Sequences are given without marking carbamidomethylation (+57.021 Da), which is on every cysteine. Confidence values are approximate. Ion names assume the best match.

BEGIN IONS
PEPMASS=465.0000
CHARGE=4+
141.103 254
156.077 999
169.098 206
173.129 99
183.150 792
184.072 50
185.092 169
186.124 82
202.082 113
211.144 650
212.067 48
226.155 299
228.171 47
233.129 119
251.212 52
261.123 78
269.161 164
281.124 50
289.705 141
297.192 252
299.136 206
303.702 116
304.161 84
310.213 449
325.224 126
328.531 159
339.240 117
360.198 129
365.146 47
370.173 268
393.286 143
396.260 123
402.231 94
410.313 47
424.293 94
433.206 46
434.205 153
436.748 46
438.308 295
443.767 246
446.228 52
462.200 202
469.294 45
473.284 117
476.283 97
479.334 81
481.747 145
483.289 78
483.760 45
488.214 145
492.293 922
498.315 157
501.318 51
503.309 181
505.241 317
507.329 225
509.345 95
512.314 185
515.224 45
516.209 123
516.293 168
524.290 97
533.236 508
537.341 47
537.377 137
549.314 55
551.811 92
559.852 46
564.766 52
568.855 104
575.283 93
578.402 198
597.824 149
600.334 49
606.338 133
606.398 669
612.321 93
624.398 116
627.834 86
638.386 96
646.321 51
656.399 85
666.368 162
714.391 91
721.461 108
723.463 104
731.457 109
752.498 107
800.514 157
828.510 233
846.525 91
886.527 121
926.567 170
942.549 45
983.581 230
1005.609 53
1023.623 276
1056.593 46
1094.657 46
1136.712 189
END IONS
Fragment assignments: y1+ +H 156.077, y2+ +L 269.161, y5+ +RKA 624.398, y6+ +V 723.463, y7+ +Y 886.527, y7++ 443.767, y8+ +P 983.581, y8++ 492.293, y8+++ 328.531, y9++ +N 549.314, y10++ +N 606.338, b2+ +AP 169.098, b4+ +SN 370.173, b5+ +Y 533.236, b6+ +L 646.321, y10-NH3++ 597.824, b5-H2O+ 515.224, b5-NH3+ 516.209, a2+ 141.103, a5+ 505.241, int(PSN-H2O) 281.124, int(PSN) 299.136, int(SNY) 365.146, int(PSNY) 462.200, int(PYVR) 516.293, int(PSNYL) 575.283
First choice: APSNYLNNPYVRKALH
Certainty: very high
Lower-ranked matches: nothing close
Modified residues: none | Molecular formula: C84H129N25O23 | Explained intensity: 36% | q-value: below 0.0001 | Protein: Lysosomal protective protein (Ctsa, P16675) | Location: 330-345

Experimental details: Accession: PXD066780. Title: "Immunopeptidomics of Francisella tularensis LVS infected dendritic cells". Protease treatment was omitted before the peptides were measured. Measurements were performed with Q Exactive as the instrument.